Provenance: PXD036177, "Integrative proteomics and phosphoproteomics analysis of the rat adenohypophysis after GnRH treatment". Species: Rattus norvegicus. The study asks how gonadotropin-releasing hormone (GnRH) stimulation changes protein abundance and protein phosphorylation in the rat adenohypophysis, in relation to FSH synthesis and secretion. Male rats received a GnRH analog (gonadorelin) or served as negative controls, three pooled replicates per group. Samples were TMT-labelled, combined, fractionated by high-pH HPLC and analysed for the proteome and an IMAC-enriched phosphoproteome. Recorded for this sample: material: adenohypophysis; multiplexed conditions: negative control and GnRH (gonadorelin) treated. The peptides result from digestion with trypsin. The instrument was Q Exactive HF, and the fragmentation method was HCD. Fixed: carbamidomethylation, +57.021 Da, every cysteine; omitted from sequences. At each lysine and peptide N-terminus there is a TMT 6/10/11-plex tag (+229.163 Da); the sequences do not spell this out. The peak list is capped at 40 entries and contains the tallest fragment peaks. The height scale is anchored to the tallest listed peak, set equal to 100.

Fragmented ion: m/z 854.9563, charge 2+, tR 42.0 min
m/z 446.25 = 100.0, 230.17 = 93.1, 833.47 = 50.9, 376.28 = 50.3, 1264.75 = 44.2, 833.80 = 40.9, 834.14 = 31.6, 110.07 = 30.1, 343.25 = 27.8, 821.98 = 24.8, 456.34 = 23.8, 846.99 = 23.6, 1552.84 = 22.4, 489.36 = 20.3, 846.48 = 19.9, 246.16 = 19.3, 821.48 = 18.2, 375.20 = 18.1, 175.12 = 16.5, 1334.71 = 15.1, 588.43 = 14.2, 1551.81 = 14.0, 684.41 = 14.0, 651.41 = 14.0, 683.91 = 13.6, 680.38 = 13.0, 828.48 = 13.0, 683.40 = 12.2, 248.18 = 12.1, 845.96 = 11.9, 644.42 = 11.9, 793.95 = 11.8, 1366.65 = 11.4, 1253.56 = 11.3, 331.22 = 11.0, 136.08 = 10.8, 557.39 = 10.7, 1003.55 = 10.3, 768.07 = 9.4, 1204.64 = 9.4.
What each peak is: {"imm. Y": 136.08, "y1+": 175.12, "intact tag": 230.17, "y2+": 246.16, "b1+": 343.25, "y3+": 375.20, "b2+": 456.34, "b3+": 557.39, "b4+": 644.42, "y11+": 1253.56, "b10+": 1334.71, "y12+": 1366.65}
Rank 1: LLTSPDISYDEAR
Estimated confidence: very strong, 99%
Modifications: only the fixed ones
Theoretical neutral mass: 1707.8882 Da
Precursor error: +5.7 ppm
Matched intensity: 29%
Backbone bonds with an ion: 7 of 12
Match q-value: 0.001
Measured neutral mass: 1707.898 Da
Order not shown by the fragments: P5-D10